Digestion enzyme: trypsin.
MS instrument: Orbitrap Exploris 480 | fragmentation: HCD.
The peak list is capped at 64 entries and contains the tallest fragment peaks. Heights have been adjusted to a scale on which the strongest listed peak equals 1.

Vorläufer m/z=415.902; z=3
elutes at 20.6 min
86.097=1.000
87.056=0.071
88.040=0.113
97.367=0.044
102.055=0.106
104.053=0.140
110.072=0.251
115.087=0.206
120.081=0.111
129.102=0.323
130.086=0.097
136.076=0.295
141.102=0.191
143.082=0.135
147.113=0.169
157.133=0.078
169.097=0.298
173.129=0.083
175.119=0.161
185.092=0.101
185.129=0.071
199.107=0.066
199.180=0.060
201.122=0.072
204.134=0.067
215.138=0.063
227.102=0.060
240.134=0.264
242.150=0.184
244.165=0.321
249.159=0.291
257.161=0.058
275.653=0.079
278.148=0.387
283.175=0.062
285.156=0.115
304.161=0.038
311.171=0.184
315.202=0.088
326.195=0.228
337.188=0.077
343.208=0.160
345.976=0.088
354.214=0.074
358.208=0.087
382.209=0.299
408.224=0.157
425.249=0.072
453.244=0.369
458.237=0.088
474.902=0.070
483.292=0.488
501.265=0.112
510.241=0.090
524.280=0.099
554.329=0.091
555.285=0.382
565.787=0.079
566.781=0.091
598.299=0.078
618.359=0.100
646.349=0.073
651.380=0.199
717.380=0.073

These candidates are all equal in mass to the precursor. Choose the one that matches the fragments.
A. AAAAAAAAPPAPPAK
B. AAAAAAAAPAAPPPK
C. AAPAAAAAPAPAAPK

Answer: C

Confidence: very high, 99%
Peak annotations:
115.087 → a2+
129.102 → y1-H2O+
130.086 → y1-NH3+
143.082 → b2+
147.113 → y1+
240.134 → b3+
242.150 → y5++
244.165 → y2+
283.175 → a4+
285.156 → AAAA internal
311.171 → b4+
315.202 → y3+
326.195 → y7++
337.188 → APAP internal
354.214 → a5+
382.209 → b5+
408.224 → PAPAA internal
425.249 → a6+
453.244 → b6+
483.292 → y5+
524.280 → b7+
554.329 → y6+
651.380 → y7+